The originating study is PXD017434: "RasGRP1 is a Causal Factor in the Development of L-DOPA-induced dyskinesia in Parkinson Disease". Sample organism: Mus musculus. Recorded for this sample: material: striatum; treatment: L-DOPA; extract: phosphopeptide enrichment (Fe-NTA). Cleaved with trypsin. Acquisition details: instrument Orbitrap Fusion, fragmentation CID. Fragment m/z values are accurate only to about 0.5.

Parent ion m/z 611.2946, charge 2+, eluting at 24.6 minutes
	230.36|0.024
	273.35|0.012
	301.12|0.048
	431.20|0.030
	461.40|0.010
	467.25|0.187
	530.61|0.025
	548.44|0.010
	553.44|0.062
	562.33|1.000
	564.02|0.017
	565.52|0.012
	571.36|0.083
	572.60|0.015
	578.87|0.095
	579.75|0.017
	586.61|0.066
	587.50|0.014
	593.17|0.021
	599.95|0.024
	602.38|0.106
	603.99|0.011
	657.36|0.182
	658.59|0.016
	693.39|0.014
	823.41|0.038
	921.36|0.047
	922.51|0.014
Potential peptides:
1. [+229.1629]-APS[+79.9663]PEQQR (prob. 0.98)
Modified residues: a TMT 6/10/11-plex tag on the N-terminus and phosphorylation on S3; Elemental formula: C45[13C]4H82N14[15N]O19P; Theoretical neutral mass: 1220.5754 Da; Mass error: -0.6 ppm; Cleavages seen: 3 of 7; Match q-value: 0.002; Protein match: Adenomatous polyposis coli protein 2 (Apc2, Q9Z1K7); Location: 1803-1810; Order not shown by the fragments: P2-S3, P4-E5, Q6-R8
Assignments: {"301.12": "b1", "431.20": "y3", "467.25": "b3-98", "562.33": "precursor-98^2+", "602.38": "precursor-18^2+", "657.36": "y5", "693.39": "b5-98", "823.41": "y7-98", "921.36": "y7", "922.51": "y7 isotope"}